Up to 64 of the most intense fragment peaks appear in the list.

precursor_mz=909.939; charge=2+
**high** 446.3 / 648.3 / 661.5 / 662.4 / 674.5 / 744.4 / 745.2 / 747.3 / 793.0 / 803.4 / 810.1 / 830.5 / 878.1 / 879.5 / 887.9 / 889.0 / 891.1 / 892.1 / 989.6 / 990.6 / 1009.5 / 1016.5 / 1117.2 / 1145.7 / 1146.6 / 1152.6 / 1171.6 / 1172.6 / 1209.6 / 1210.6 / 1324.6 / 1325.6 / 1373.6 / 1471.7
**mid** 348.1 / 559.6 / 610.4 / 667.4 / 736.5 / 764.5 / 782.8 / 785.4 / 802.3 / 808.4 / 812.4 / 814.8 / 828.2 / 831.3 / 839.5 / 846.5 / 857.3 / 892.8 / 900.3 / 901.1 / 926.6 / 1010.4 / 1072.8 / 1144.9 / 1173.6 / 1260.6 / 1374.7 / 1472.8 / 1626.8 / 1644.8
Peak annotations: 446.3 = y4, 674.5 = y6, 803.4 = y7, 989.6 = y8, 1152.6 = y9, 1209.6 = y10, 1324.6 = y11, 1471.7 = y12, 736.5 = y12++, 793.0 = y13++, 610.4 = b5, 667.4 = b6, 830.5 = b7, 1016.5 = b8, 1260.6 = b10, 1373.6 = b11, 1644.8 = b14, 785.4 = y7-H2O, 812.4 = b7-H2O, 1626.8 = b14-H2O, 901.1 = precursor-H2O++, 831.3 = b7 iso1, 990.6 = y8 iso1, 1210.6 = y10 iso1, 1325.6 = y11 iso1, 1374.7 = b11 iso1, 1472.8 = y12 iso1
Rank 1: AYLFDGYWEDIGTIR, very high
Modifications: none
Chemical formula: C86H119N19O25
Theoretical neutral mass: 1817.8625 Da
Species: Ceratopteris richardii
Observed mass: 1817.863 Da

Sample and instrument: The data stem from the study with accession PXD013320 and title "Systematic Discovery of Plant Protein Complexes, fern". Taxon: Ceratopteris richardii. Recorded for this sample: run type: fraction series; material: frond extract; extract: native extract, size exclusion chromatography. The protease used was trypsin. Acquisition instrument: Orbitrap Fusion. Fragments were measured at unit resolution, so match them within 0.5 m/z.